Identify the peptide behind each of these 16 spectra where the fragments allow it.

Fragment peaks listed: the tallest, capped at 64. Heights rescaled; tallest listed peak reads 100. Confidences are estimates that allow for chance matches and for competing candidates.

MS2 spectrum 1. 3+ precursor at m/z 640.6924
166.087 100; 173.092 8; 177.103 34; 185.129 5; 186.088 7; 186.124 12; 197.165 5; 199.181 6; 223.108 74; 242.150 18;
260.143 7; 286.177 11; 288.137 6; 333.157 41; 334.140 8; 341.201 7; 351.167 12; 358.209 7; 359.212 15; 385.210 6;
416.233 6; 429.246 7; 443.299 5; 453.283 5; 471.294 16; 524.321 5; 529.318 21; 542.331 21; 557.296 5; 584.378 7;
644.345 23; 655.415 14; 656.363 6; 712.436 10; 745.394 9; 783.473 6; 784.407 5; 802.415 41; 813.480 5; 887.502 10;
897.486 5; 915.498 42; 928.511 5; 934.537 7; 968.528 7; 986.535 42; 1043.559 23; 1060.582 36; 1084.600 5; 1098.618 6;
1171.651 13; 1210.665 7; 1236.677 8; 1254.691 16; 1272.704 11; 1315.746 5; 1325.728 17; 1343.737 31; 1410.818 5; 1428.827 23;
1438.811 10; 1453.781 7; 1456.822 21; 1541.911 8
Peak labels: 166.087 is y1 | 223.108 is y2 | 915.498 is b9 | 986.535 is b10 | 333.157 is y3-H2O | 802.415 is b8 | 1343.737 is b14 | 1043.559 is b11 | 1428.827 is a15 | 644.345 is b6 | 529.318 is b5 | 1456.822 is b15 | 242.150 is IQ internal | 1325.728 is b14-H2O | 1254.691 is b13-H2O | 359.212 is b3 | 1171.651 is b12 | 186.124 is GK internal | 351.167 is y3 | 286.177 is TAI internal | 1272.704 is b13 | 1438.811 is b15-H2O | 887.502 is a9 | 745.394 is b7 | 173.092 is TA internal | 334.140 is y3-NH3 | 260.143 is b2 | 341.201 is b3-H2O | 186.088 is QG internal | 358.209 is AGKT internal | 934.537 is y9 | 968.528 is b10-H2O | 288.137 is MVG internal | 416.233 is b4 | 385.210 is VGLD internal | 784.407 is b8-H2O | 1315.746 is a14 | 185.129 is LA internal | 897.486 is b9-H2O
Candidate: KMVGLDTGLAGKTAIIQGF
Estimated confidence: 99%
Modified residues: none
Mass error: +0.2 ppm
Explained intensity: 75%
Neutral mass: 1919.055 Da

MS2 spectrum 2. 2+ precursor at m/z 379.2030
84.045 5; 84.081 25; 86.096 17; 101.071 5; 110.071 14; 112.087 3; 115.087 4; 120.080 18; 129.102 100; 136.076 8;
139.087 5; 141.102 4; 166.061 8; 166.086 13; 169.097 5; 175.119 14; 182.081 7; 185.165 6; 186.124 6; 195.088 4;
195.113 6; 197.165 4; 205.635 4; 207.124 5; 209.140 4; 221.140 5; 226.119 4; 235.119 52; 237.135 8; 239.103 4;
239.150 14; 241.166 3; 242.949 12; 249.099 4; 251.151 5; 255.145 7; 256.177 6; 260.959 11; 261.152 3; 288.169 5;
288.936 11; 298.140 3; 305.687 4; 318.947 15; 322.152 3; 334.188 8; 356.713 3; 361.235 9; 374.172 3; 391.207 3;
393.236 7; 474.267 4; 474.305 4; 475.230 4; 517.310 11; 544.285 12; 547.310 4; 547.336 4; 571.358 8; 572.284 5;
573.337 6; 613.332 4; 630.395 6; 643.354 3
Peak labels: -
Candidate: no peptide assigned
Neutral mass: 756.391 Da

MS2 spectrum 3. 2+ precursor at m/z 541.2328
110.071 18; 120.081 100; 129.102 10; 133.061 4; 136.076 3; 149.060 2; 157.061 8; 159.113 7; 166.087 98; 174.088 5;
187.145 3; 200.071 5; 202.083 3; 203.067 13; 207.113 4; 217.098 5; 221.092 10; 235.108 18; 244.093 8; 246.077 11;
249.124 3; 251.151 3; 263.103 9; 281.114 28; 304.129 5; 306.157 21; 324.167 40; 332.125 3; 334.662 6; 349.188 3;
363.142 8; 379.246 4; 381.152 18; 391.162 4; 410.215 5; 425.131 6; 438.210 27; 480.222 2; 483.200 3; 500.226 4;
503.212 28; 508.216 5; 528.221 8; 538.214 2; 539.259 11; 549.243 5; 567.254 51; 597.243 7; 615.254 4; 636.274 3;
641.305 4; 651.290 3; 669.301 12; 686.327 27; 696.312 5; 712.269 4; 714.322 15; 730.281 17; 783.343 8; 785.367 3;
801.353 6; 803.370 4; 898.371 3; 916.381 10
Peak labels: 120.081 is imm. F | 166.087 is y1 | 567.254 is b5 | 324.167 is b3 | 281.114 is y2 | 438.210 is b4 | 686.327 is a6 | 306.157 is b3-H2O | 381.152 is HNE internal | 110.071 is imm. H | 235.108 is FS internal | 714.322 is b6 | 203.067 is SD internal | 539.259 is a5 | 916.381 is b8 | 263.103 is y2-H2O | 244.093 is NE internal | 528.221 is HNEF internal | 783.343 is b7-H2O | 363.142 is HNE-H2O internal | 159.113 is a2 | 801.353 is b7 | 549.243 is b5-H2O | 696.312 is b6-H2O | 217.098 is FS-H2O internal | 410.215 is a4 | 207.113 is FS-CO internal | 391.162 is NEF internal | 898.371 is b8-H2O | 480.222 is VHNE internal
Candidate: SVHNEFSDF
Estimated confidence: 99%
Modified residues: none
Mass error: -0.2 ppm
Explained intensity: 75%
Neutral mass: 1080.451 Da

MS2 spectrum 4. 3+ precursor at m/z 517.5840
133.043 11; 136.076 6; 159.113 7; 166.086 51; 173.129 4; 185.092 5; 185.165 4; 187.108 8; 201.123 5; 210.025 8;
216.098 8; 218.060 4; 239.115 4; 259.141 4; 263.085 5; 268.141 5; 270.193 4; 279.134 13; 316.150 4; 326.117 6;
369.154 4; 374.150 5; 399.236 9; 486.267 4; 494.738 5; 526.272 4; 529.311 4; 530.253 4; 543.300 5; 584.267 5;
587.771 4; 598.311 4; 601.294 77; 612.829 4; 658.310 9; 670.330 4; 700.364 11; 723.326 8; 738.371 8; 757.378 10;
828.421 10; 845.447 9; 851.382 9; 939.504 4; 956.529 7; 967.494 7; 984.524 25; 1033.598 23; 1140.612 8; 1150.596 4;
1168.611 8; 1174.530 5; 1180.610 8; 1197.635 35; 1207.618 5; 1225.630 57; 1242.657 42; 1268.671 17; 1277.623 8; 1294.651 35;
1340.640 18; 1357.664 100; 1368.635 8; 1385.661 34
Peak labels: 1357.664 is a12 | 601.294 is b5 | 1225.630 is b11 | 166.086 is y1 | 1197.635 is a11 | 1385.661 is b12 | 984.524 is b8 | 700.364 is b6 | 133.043 is imm. C(cam) | 828.421 is b7 | 851.382 is y7 | 399.236 is b3 | 1140.612 is a10 | 1168.611 is b10 | 1368.635 is b12-NH3 | 723.326 is y6 | 967.494 is b8-NH3 | 956.529 is a8 | 326.117 is y2 | 1207.618 is b11-H2O | 584.267 is b5-NH3 | 185.092 is PS internal | 1150.596 is b10-H2O | 218.060 is GC(+57.02) internal | 486.267 is b4 | 270.193 is b2
Candidate: RLESDVQRPSGC(+57.02)F
Estimated confidence: 99%
Modified residues: carbamidomethylation on C12
Mass error: -0.4 ppm
Explained intensity: 61%
Neutral mass: 1549.730 Da

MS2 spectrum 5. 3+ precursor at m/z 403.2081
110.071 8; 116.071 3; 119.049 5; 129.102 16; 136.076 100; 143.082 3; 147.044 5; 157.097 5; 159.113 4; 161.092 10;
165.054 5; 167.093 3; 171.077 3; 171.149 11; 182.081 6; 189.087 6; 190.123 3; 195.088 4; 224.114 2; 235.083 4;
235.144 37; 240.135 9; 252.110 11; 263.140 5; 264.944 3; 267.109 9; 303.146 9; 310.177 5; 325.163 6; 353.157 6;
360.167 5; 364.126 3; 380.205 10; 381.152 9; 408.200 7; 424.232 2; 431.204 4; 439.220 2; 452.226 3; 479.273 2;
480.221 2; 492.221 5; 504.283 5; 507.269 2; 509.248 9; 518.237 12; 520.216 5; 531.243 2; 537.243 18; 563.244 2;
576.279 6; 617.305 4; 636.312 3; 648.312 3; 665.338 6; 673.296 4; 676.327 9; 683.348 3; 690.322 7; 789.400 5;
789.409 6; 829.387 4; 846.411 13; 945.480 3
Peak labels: 136.076 is imm. Y | 235.144 is a2 | 129.102 is VG-CO internal | 846.411 is y7 | 252.110 is NH internal | 381.152 is NHE internal | 267.109 is HE internal | 509.248 is NHEK internal | 110.071 is imm. H | 408.200 is GVNH internal | 690.322 is y5 | 576.279 is y4 | 182.081 is y1 | 157.097 is VG internal | 310.177 is y2 | 263.140 is b2 | 673.296 is y5-NH3 | 829.387 is y7-NH3 | 945.480 is y8 | 224.114 is NH-CO internal | 480.221 is VNHE internal | 439.220 is y3
Candidate: YVVGVNHEKY
Estimated confidence: 99%
Modified residues: none
Mass error: -0.7 ppm
Explained intensity: 55%
Neutral mass: 1206.602 Da

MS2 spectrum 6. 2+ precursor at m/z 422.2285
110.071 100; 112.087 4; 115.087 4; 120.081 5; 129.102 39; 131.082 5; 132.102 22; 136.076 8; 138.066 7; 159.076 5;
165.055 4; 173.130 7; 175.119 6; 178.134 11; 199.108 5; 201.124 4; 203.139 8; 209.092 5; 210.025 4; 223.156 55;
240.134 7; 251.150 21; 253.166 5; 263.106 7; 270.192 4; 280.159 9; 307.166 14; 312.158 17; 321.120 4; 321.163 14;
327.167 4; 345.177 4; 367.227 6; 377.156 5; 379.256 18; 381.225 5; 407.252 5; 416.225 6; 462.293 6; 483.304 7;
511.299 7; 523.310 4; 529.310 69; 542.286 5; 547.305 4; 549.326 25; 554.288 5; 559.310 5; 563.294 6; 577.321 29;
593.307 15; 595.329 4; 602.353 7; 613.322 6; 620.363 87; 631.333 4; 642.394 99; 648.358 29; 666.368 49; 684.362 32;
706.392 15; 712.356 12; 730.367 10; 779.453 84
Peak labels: 110.071 is imm. H | 642.394 is y6-CH4SO | 529.310 is y5-CH4SO | 223.156 is a2 | 684.362 is a6 | 577.321 is b5-CH4SO | 648.358 is b6-CH4SO | 132.102 is y1 | 251.150 is b2 | 379.256 is a3 | 312.158 is b5-H2O++ | 593.307 is y5 | 706.392 is y6 | 321.163 is b5++ | 712.356 is b6 | 203.139 is y2 | 554.288 is b4 | 407.252 is b3 | 112.087 is imm. R-NH3
Candidate: HIRM(+15.99)SAL
Estimated confidence: 99%
Modified residues: oxidation on M4
Mass error: -1.0 ppm
Explained intensity: 52%
Neutral mass: 842.442 Da

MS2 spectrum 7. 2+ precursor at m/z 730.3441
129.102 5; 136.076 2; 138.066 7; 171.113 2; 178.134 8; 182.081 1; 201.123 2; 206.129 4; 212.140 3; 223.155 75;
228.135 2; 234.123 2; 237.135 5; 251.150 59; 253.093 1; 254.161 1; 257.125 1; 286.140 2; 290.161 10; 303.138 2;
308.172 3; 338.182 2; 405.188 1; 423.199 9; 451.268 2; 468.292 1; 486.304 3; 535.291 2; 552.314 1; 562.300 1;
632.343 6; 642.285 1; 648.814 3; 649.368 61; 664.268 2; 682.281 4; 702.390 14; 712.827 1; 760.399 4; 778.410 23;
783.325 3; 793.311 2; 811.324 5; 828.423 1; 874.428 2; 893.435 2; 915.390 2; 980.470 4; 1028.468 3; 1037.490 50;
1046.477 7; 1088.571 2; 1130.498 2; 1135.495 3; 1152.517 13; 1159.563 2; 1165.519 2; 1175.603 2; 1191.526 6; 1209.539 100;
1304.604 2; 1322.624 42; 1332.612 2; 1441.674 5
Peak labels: 1209.539 is y11 | 223.155 is a2 | 649.368 is y5 | 251.150 is b2 | 1037.490 is y9 | 1322.624 is y12 | 778.410 is y6 | 1152.517 is y10 | 290.161 is b3-H2O | 423.199 is b4 | 1191.526 is y11-H2O | 632.343 is y5-NH3 | 811.324 is b8 | 682.281 is b7 | 980.470 is y8 | 760.399 is y6-H2O | 308.172 is b3 | 1135.495 is y10-NH3 | 783.325 is a8 | 136.076 is imm. Y | 893.435 is y7 | 171.113 is LG internal | 535.291 is y4-NH3 | 1304.604 is y12-H2O | 664.268 is b7-H2O | 1165.519 is b11 | 793.311 is b8-H2O | 286.140 is LGN(+0.98) internal | 254.161 is PR internal | 552.314 is y4 | 182.081 is y1 | 468.292 is PRTL internal | 405.188 is b4-H2O
Candidate: HLGN(+0.98)GSDEPRTLY
Estimated confidence: 95%
Modified residues: deamidation on N4
Mass error: -0.2 ppm
Explained intensity: 83%
Neutral mass: 1458.674 Da

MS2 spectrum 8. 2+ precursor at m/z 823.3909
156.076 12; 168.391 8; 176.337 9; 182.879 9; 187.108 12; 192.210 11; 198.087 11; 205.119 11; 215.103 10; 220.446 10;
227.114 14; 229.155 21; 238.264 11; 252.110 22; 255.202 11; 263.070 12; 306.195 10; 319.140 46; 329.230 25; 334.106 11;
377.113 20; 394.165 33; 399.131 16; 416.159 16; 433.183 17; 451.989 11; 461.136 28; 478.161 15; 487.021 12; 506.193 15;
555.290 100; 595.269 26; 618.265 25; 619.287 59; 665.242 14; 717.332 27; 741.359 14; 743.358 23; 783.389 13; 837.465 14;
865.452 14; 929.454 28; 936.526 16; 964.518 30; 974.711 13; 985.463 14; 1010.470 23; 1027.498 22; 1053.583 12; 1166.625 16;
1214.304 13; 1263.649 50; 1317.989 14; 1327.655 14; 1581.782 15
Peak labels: 555.290 is b5-CH4SO | 619.287 is b5 | 1263.649 is b12-CH4SO | 319.140 is y2 | 964.518 is b9-CH4SO | 929.454 is b8 | 717.332 is y6 | 618.265 is y5 | 329.230 is a3 | 1010.470 is y9-NH3 | 1027.498 is y9 | 433.183 is y3 | 416.159 is y3-NH3 | 865.452 is b8-CH4SO | 227.114 is b2-NH3 | 1327.655 is b12
Candidate: SRIM(+15.99)DPNVVGQNHY
Estimated confidence: 90%
Modified residues: oxidation on M4
Mass error: -0.4 ppm
Explained intensity: 47%
Neutral mass: 1644.767 Da

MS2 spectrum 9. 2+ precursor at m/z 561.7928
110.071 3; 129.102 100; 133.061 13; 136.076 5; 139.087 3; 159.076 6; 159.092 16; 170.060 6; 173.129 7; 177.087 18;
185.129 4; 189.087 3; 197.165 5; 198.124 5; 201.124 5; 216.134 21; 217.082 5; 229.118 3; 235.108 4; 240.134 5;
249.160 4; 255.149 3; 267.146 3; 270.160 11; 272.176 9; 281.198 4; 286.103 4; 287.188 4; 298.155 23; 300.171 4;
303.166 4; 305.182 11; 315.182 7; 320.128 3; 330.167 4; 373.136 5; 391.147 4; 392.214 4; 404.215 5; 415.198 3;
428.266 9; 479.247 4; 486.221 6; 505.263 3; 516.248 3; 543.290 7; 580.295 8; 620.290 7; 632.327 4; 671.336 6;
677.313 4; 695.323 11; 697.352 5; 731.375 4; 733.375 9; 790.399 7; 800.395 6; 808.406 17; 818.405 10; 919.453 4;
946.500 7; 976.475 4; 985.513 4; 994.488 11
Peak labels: 298.155 is b2-NH3 | 177.087 is y2 | 808.406 is y8 | 159.092 is imm. W | 994.488 is y9 | 695.323 is y7 | 305.182 is y3 | 818.405 is b7 | 428.266 is b3 | 580.295 is y6 | 790.399 is y8-H2O | 315.182 is b2 | 543.290 is b4 | 946.500 is b8 | 800.395 is b7-H2O | 159.076 is y2-H2O | 404.215 is TSSK internal | 303.166 is SSK internal | 479.247 is y5 | 330.167 is IDT internal | 287.188 is a2 | 392.214 is y4 | 677.313 is y7-H2O | 976.475 is y9-H2O | 731.375 is b6 | 391.147 is DTSS internal | 415.198 is WID internal | 516.248 is WIDT internal
Candidate: KWIDTSSKTG
Estimated confidence: 99%
Modified residues: none
Mass error: -0.6 ppm
Explained intensity: 43%
Neutral mass: 1121.571 Da

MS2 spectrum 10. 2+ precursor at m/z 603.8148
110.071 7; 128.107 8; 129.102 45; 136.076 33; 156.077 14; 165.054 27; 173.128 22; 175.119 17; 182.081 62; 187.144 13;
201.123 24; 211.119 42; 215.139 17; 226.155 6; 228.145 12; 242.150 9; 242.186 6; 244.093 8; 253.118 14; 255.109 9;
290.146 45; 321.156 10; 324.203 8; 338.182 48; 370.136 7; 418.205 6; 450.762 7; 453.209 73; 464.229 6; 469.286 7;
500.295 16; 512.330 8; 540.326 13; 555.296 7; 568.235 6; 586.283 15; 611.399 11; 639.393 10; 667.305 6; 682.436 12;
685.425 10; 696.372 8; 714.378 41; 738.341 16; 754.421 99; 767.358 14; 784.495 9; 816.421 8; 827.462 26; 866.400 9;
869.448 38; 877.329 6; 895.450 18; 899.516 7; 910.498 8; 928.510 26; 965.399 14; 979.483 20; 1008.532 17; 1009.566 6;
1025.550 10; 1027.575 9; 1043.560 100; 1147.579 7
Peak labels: 754.421 is b7 | 453.209 is y3 | 182.081 is y1 | 338.182 is y2 | 211.119 is b2-NH3 | 869.448 is b8 | 136.076 is imm. Y | 979.483 is y8 | 738.341 is y6 | 540.326 is b5 | 228.145 is b2 | 611.399 is a6 | 1025.550 is b9 | 321.156 is y2-NH3 | 639.393 is b6 | 866.400 is y7 | 242.150 is IQ internal | 324.203 is b3-NH3 | 512.330 is a5 | 469.286 is b4 | 667.305 is y5 | 568.235 is y4
Candidate: ARIQAVDDRY
Estimated confidence: 99%
Modified residues: none
Mass error: -0.2 ppm
Explained intensity: 44%
Neutral mass: 1205.615 Da

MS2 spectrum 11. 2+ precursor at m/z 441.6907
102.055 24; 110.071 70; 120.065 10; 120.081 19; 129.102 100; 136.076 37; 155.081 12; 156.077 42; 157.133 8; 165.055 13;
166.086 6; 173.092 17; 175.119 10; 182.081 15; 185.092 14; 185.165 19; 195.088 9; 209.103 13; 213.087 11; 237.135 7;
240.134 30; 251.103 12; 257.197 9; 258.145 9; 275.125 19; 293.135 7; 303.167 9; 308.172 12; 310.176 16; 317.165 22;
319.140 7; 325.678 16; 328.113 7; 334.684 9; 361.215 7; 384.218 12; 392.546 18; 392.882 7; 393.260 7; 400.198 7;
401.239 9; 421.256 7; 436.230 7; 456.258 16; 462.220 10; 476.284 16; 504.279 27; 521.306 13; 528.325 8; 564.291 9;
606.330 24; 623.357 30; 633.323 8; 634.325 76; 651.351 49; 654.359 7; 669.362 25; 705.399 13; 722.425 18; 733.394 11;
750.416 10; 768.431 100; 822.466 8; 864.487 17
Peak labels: -
Candidate: no peptide assigned
Neutral mass: 881.367 Da

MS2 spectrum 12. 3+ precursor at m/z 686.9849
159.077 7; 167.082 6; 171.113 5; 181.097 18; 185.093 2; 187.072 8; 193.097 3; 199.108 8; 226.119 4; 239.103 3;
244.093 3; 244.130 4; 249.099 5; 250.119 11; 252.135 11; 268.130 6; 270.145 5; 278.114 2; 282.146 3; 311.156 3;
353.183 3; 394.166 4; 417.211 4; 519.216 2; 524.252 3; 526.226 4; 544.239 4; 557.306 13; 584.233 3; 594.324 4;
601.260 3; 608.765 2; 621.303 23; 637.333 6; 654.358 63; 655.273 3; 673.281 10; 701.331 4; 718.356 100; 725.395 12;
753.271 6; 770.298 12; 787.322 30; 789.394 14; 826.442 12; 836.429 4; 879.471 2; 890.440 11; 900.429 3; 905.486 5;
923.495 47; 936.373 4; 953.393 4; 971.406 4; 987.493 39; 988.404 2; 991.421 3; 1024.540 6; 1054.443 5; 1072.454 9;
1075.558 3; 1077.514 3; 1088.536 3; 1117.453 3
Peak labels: 718.356 is y6 | 654.358 is y6-CH4SO | 923.495 is y9-CH4SO | 987.493 is y9 | 787.322 is b7 | 621.303 is y5 | 181.097 is TP-H2O internal | 789.394 is y7 | 557.306 is y5-CH4SO | 725.395 is y7-CH4SO | 826.442 is y8-CH4SO | 770.298 is b7-NH3 | 252.135 is PTA-H2O internal | 890.440 is y8 | 673.281 is b6 | 1072.454 is b10 | 199.108 is TP internal | 187.072 is b2 | 159.077 is a2 | 167.082 is PS-H2O internal | 1024.540 is y10-CH4SO | 171.113 is TP-CO internal | 1054.443 is b10-H2O | 270.145 is PTA internal | 701.331 is y6-NH3 | 953.393 is b9-H2O | 394.166 is b7++ | 544.239 is b5 | 971.406 is b9 | 244.130 is DK internal | 526.226 is b5-H2O | 311.156 is y5++ | 655.273 is b6-H2O | 1088.536 is y10 | 244.093 is NE internal | 524.252 is y4 | 185.093 is PS internal
Candidate: DADKNENPSTPTAPPTM(+15.99)TR
Estimated confidence: 99%
Modified residues: oxidation on M17
Mass error: +0.2 ppm
Explained intensity: 84%
Neutral mass: 2057.933 Da

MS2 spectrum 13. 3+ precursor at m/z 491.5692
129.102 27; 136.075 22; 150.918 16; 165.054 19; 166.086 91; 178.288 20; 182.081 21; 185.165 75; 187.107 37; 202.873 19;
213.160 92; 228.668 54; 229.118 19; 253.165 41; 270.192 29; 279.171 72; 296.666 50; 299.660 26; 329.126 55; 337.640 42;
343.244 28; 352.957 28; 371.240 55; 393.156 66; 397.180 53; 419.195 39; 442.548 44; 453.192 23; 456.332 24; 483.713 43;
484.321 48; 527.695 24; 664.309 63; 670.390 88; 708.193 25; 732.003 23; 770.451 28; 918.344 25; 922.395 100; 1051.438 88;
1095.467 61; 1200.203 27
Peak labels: 166.086 is y1 | 670.390 is b6 | 279.171 is y2 | 1095.467 is b9 | 371.240 is b3 | 484.321 is b4 | 483.713 is b8++ | 253.165 is b2-NH3 | 419.195 is b7++ | 270.192 is b2 | 343.244 is a3 | 918.344 is y7 | 456.332 is a4
Candidate: LRTLADEEEVLF and a calcium ion in place of two protons (+37.947 Da), position not fixed by the fragments
Estimated confidence: 90%
Neutral mass: 1471.686 Da

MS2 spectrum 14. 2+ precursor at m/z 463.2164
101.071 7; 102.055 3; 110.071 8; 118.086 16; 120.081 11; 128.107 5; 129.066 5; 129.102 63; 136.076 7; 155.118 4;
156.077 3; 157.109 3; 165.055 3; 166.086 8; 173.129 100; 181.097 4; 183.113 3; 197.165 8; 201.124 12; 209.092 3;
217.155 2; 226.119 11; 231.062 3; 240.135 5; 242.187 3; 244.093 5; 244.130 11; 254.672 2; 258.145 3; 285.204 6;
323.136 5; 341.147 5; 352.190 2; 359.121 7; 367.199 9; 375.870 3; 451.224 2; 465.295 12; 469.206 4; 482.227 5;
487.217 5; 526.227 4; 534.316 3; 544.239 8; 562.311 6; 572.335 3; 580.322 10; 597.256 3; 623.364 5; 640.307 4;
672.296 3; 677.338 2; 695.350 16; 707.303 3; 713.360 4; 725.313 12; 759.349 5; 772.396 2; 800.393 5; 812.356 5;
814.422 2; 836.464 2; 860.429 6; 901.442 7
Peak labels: 173.129 is a2 | 725.313 is y7 | 201.124 is b2 | 367.199 is y3 | 136.076 is imm. Y | 359.121 is GADD internal | 244.093 is GAD internal | 482.227 is y4 | 240.135 is b3-H2O | 258.145 is b3 | 597.256 is y5 | 707.303 is y7-H2O | 183.113 is b2-H2O
Candidate: TVGADDKGY
Estimated confidence: 95%
Modified residues: none
Mass error: -0.7 ppm
Explained intensity: 34%
Neutral mass: 924.418 Da

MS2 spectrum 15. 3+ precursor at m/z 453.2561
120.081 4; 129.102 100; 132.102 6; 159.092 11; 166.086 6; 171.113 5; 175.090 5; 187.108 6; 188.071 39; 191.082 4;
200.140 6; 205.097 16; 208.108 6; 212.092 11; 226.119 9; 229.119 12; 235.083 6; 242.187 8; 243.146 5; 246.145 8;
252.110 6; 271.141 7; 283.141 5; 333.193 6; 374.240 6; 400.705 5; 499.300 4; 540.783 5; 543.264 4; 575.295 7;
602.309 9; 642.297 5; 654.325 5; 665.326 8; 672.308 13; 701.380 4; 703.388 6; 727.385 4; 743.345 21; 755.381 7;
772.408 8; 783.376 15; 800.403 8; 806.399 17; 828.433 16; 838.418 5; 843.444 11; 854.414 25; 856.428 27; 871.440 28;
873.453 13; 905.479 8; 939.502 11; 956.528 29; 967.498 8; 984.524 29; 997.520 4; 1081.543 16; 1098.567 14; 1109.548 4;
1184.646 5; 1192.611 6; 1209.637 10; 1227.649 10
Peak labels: 984.524 is b9 | 956.528 is a9 | 871.440 is b8 | 854.414 is b8-NH3 | 783.376 is b7-NH3 | 229.119 is y2-NH3 | 843.444 is a8 | 1209.637 is b11-NH3 | 967.498 is b9-NH3 | 800.403 is b7 | 772.408 is a7 | 246.145 is y2 | 132.102 is y1 | 374.240 is y3 | 400.705 is b7++
Candidate: KTNRGNEALKNL
Estimated confidence: 90%
Modified residues: none
Mass error: -0.7 ppm
Explained intensity: 28%
Neutral mass: 1356.746 Da

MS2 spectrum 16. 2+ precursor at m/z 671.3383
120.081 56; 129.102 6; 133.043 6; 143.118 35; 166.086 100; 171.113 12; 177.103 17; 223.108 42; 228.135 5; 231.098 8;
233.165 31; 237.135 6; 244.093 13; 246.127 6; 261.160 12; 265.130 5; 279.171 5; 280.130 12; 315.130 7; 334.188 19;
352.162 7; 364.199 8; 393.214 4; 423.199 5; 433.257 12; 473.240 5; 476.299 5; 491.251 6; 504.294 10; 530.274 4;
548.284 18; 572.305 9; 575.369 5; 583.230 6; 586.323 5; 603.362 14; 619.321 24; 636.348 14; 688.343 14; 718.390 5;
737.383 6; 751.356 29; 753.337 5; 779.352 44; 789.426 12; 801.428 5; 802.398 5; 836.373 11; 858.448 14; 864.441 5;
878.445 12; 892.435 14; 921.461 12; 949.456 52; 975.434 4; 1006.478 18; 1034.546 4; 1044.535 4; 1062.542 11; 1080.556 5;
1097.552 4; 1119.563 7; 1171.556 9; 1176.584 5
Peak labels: 166.086 is y1 | 120.081 is imm. F | 949.456 is b9 | 223.108 is y2 | 143.118 is a2 | 619.321 is PVHVDA internal | 334.188 is PVH internal | 548.284 is PVHVD internal | 603.362 is b6 | 789.426 is b8 | 921.461 is a9 | 433.257 is PVHV internal | 280.130 is y3 | 171.113 is b2 | 1062.542 is b10 | 504.294 is b5 | 1171.556 is y11 | 1119.563 is b11 | 352.162 is HVD internal | 237.135 is VH internal | 133.043 is imm. C(cam) | 1176.584 is b12 | 476.299 is a5 | 423.199 is HVDA internal | 228.135 is LGG internal | 718.390 is b7 | 575.369 is a6 | 975.434 is y9 | 1034.546 is a10 | 393.214 is y4 | 1044.535 is b10-H2O
Candidate: GIPVHVDAC(+57.02)LGGF
Estimated confidence: 90%
Modified residues: carbamidomethylation on C9
Mass error: +5.5 ppm
Explained intensity: 60%
Neutral mass: 1340.662 Da

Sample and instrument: The biological source of the sample is Caenorhabditis elegans. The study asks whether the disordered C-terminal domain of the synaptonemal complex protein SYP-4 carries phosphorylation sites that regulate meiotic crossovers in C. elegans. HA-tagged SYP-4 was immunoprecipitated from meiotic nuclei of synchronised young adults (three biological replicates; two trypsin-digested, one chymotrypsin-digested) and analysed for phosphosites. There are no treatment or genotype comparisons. The digestion used chymotrypsin.